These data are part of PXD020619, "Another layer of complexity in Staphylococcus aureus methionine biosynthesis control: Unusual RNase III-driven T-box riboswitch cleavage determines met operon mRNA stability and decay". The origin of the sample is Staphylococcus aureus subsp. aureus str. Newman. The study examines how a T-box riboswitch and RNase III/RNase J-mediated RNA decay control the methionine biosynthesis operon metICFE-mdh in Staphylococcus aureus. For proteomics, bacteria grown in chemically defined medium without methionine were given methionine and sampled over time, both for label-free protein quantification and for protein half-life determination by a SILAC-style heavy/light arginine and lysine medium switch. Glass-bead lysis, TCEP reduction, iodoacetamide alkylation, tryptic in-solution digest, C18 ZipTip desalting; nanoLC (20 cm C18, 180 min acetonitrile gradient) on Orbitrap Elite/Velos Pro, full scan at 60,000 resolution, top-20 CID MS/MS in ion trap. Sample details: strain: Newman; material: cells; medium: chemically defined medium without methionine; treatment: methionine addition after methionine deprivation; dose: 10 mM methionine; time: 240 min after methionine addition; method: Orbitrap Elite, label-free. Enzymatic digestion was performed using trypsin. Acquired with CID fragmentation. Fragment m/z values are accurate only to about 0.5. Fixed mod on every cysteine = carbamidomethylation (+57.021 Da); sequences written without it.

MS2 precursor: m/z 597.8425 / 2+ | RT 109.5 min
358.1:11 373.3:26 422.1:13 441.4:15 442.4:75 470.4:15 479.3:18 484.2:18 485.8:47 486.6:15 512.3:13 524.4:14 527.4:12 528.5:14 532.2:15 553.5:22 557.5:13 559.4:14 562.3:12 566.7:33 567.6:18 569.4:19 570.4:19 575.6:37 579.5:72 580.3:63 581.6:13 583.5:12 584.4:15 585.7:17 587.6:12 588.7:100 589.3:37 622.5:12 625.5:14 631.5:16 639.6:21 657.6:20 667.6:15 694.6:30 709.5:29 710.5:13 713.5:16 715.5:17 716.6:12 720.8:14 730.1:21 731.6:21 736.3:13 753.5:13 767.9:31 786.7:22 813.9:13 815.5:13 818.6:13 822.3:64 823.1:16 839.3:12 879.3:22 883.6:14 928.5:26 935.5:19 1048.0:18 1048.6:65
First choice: [-17.0265]-QLSPNDAILLK (fairly confident, 95%)
PTMs: cyclisation to pyroglutamate on the N-terminus
Elemental formula: C54H91N13O17
Explained intensity: 34%
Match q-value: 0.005
Protein: DUF4393 domain-containing protein (NWMN_0274, A0A0H3KFS4)
Protein positions: 123-133
Taxon: Staphylococcus aureus
Precursor neutral mass: 1193.670 Da
Residues the ladder does not order: Q1-L2, N5-D6
Ions assigned: y3 = 373.3, y5 = 557.5, y7 = 786.7, y8 = 883.6, y8 2+ = 442.4, y9 2+ = 485.8, b7 = 709.5, b8 = 822.3, b9 = 935.5, b10 = 1048.6, precursor-H2O 2+ = 588.7, b7 iso1 = 710.5, b8 iso1 = 823.1